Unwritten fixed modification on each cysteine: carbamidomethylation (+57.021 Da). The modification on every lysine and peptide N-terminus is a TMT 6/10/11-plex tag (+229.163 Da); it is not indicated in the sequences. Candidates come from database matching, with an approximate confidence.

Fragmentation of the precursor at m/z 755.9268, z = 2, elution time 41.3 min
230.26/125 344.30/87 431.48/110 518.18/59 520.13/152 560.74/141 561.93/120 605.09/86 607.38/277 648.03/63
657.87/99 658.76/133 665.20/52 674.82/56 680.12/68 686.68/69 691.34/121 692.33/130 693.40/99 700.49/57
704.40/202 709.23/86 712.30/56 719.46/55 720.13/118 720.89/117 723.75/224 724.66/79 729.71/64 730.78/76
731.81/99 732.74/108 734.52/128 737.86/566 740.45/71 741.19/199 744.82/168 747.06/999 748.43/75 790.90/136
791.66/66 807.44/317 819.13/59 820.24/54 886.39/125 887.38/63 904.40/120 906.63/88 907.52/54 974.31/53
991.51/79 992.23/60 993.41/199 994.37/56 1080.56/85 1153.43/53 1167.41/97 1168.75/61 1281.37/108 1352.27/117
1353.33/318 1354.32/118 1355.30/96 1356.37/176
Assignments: 344.30 [b1] | 518.18 [b3] | 520.13 [y3] | 605.09 [b4] | 607.38 [y4] | 704.40 [b5] | 720.13 [y5] | 747.06 [parent-H2O++] | 807.44 [y6] | 886.39 [b7-H2O] | 904.40 [b7] | 906.63 [y7] | 907.52 [y7 isotope] | 974.31 [b8-NH3] | 991.51 [b8] | 993.41 [y8] | 994.37 [y8 isotope] | 1080.56 [y9] | 1167.41 [y10]
Rank 1: NSSSVSLSSGK
How sure: secure, 99%
Formula: C57[13C]8H113N15[15N]2O23; Monoisotopic mass: 1509.8404 Da; Matched intensity: 39%; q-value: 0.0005; From protein: SLAIN motif-containing protein 1 (Slain1, Q68FF7); Measured neutral mass: 1509.839 Da

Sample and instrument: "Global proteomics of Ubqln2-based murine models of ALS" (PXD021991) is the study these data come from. Species listed for the study: Homo sapiens and Mus musculus. Conditions of this sample: material: hippocampus; tmt channels: Ubqln2 knockout and wild type littermates mixed; method: TMT10-plex SPS-MS3, Orbitrap Fusion; fraction: 7. The digestion used trypsin. Precursor fragmentation: CID. Fragment m/z values are accurate only to about 0.5.